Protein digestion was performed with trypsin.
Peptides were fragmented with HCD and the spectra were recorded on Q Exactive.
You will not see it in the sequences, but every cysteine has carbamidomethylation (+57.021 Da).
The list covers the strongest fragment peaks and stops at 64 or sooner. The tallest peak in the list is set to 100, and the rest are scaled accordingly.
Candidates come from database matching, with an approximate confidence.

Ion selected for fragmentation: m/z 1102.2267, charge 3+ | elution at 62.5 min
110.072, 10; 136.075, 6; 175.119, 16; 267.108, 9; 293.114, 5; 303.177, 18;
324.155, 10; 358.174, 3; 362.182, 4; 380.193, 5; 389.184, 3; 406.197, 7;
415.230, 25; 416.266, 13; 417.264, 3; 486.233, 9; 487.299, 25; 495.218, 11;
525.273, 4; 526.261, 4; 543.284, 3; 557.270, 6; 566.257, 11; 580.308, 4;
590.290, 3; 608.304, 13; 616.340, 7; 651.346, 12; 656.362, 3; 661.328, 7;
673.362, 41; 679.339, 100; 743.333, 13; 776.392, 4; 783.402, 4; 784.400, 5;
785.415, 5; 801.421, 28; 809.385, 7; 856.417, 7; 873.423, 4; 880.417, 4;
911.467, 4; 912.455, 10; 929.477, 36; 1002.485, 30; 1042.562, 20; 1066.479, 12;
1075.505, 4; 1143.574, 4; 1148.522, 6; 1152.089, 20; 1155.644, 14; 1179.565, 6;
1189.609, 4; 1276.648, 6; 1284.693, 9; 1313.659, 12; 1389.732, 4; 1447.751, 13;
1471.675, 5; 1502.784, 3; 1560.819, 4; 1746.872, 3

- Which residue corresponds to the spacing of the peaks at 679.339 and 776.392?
  They sit 97.053 apart, and that matches proline (P) (residue mass 97.053).

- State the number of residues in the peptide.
  Residue count: 29.

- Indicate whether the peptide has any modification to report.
  No, there is none to report.

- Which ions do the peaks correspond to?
  y1+ +R at 175.119 | y2+ +Q at 303.177 | y4+ +AL at 487.299 | y5+ +E at 616.340 | y6+ +G at 673.362 | y7+ +Q at 801.421 | y8+ +Q at 929.477 | y9+ +L at 1042.562 | y10+ +L at 1155.644 | y11+ +E at 1284.693 | y12+ +Y at 1447.751 | y20++ at 1152.089 | y23++ +PPE at 1313.659 | b2+ +HE at 267.108 | b3+ +L at 380.193 | b4+ +D at 495.218 | b5+ +L at 608.304 | b6+ +A at 679.339 | b7+ +P at 776.392 | b9+ +PE at 1002.485 | b19++ at 1075.505 | y7-H2O+ at 783.402 | y7-NH3+ at 784.400 | y8-H2O+ at 911.467 | y8-NH3+ at 912.455 | y20-NH3++ at 1143.574 | b3-H2O+ at 362.182 | b5-H2O+ at 590.290 | b6-H2O+ at 661.328 | a5+ at 580.308 | a6+ at 651.346 | int(YE) at 293.114 | int(PPE) at 324.155 | int(PPY) at 358.174 | int(PYQ) at 389.184 | int(EIY) at 406.197 | int(PPYQ) at 486.233 | int(PPYQA) at 557.270 | immonium H at 110.072 | immonium Y at 136.075

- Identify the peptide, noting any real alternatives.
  {"HELDLAPPEPPYQAGEIYELLQQGEALQR": 0.99}

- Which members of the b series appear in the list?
  b2, b3, b4, b5, b6, b7, b9 and b19.

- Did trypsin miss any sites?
  It has none.

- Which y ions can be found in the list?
  y1, y2, y4, y5, y6, y7, y8, y9, y10, y11, y12, y20 and y23.

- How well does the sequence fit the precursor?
  Against the calculated m/z of 1102.2210, the error is +5.2 ppm.